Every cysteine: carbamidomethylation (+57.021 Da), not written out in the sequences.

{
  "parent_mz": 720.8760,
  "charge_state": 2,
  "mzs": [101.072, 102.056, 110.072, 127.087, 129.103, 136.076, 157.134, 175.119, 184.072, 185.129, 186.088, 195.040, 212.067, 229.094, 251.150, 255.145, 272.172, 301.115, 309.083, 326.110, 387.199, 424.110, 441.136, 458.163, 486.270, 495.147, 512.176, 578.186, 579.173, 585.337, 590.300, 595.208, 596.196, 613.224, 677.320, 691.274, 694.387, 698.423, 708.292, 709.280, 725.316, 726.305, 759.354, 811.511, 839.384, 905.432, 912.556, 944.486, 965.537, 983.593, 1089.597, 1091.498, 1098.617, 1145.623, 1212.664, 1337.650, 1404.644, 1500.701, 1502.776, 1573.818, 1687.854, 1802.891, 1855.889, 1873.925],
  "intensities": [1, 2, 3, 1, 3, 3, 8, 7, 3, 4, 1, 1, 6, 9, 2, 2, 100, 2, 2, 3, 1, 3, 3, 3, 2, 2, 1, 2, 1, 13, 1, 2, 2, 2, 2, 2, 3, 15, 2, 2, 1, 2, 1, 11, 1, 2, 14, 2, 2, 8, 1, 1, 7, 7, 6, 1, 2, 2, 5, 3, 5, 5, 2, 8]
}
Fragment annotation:
| m/z | ion |
|---|---|
| 175.119 | y(1) +R |
| 272.172 | y(2) +P |
| 387.199 | y(3) +D |
| 486.270 | y(4) +V |
| 585.337 | y(5) +V |
| 698.423 | y(6) +I |
| 811.511 | y(7) +L |
| 912.556 | y(8) +T |
| 983.593 | y(9) +A |
| 1098.617 | y(10) +D |
| 1212.664 | y(11) +N |
| 229.094 | b(2) +NN |
| 458.163 | b(4) +ND |
| 255.145 | y(2)-NH3 |
| 212.067 | b(2)-NH3 |
| 326.110 | b(3)-NH3 |
| 441.136 | b(4)-NH3 |
| 512.176 | b(5)-NH3 |
| 613.224 | b(6)-NH3 |
| 725.316 | b(7)-H2O |
| 726.305 | b(7)-NH3 |
| 839.384 | b(8)-NH3 |
| 301.115 | internal NDA |
Suggested sequence: NNNDATLIVVDPR
Match probability: 99%
Alternative assignments: none close
PTMs: none; Formula: C60H101N19O22; Calculated mass: 1439.7369 Da; Precursor error: +0.4 ppm; Bond coverage: 11 of 12; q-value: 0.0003; Measured neutral mass: 1439.737 Da

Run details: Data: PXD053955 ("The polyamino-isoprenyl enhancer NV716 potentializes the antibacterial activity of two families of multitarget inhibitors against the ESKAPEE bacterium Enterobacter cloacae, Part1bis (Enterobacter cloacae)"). The sample is from Enterobacter cloacae. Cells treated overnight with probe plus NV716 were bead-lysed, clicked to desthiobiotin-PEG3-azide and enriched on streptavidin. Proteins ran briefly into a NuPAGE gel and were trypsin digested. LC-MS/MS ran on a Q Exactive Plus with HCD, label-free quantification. Peptides were produced with trypsin as the protease. Spectrometer: Q Exactive Plus. Note that fragments of known charge are reported as if singly charged.